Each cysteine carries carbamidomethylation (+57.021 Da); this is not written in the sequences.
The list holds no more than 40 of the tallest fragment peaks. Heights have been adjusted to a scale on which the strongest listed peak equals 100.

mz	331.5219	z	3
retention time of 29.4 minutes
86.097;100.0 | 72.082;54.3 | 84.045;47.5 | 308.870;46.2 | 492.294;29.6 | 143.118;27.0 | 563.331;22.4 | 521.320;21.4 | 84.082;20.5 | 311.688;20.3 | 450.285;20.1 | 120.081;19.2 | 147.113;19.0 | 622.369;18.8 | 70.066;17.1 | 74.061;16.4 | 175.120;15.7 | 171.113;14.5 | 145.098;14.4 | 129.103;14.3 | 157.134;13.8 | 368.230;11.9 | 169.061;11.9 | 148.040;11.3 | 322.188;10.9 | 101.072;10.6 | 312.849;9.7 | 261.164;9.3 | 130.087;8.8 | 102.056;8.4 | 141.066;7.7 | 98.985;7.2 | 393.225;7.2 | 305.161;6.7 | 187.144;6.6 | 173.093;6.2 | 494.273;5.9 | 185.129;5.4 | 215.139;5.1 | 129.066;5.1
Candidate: EGALTAFRK
Conf.: 99%
Error: -1.2 ppm | Matched intensity: 50% | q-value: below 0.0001 | Protein match: 26S proteasome non-ATPase regulatory subunit 6 (PSMD6, Q15008) | Protein's organism: Homo sapiens | Measured neutral mass: 991.544 Da
Fragment ions:
| m/z | ion |
|---|---|
| 86.097 | imm(L/I) |
| 84.045 | imm(E-H2O) |
| 521.320 | y4 |
| 84.082 | imm(K-NH3) |
| 311.688 | y5++ |
| 450.285 | y3 |
| 120.081 | imm(F) |
| 147.113 | y1 |
| 622.369 | y5 |
| 74.061 | y1++ |
| 129.103 | y1-H2O |
| 368.230 | y6++ |
| 169.061 | b2-H2O |
| 261.164 | y4++ |
| 130.087 | y1-NH3 |
| 102.056 | a1 |

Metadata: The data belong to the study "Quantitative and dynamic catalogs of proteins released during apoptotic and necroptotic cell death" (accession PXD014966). The biological source of the sample is Homo sapiens. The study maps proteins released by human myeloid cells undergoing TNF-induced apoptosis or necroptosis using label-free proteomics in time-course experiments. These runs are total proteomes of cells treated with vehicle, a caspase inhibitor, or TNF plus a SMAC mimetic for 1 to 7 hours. Recorded for this sample: treatment: vehicle (DMSO); time: 7 h; method: label-free. Cleaved with trypsin. Fragmented by HCD.